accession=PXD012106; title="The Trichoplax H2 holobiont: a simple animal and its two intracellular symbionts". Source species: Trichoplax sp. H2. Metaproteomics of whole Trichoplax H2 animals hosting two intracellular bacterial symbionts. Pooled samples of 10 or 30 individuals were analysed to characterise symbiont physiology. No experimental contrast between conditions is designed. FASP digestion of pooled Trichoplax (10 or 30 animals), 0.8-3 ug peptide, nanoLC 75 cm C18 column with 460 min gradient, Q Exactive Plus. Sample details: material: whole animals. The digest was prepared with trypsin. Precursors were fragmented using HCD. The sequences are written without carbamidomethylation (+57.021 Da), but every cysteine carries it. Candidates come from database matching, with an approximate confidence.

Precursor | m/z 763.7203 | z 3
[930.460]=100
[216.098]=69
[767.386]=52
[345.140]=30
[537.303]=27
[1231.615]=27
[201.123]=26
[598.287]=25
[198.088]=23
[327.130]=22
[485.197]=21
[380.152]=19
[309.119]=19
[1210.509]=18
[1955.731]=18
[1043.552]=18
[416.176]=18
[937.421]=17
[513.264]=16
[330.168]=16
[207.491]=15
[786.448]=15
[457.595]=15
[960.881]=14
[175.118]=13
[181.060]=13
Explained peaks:
| m/z | ion |
|---|---|
| 198.088 | internal SQ-H2O |
| 201.123 | internal SL |
| 216.098 | internal SQ |
| 327.130 | b3-H2O+ |
| 330.168 | internal LSE |
| 345.140 | b3+ |
| 416.176 | b4+ |
| 485.197 | b5-H2O+ |
| 513.264 | y8-H2O++ |
| 537.303 | y4+ |
| 598.287 | b6-H2O+ |
| 767.386 | y6+ |
| 930.460 | y7+ |
| 1043.552 | y8+ |
| 1231.615 | y10+ |
Likeliest peptide: (ac)-SSQASLSEILSTLYTEYNLK [90%]
Mods: acetylation on the N-terminus; Backbone bonds with an ion: 7 of 19; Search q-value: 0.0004; Protein match: Dolichyl-diphosphooligosaccharide--protein glycosyltransferase subunit DAD1 (TRIADDRAFT_55825, B3RVY9); Position in protein: 2-21; Precursor neutral mass: 2288.139 Da; Order taken from the database: S1-Q3, S5-L10, S11-T12, T15-E16, Y17-K20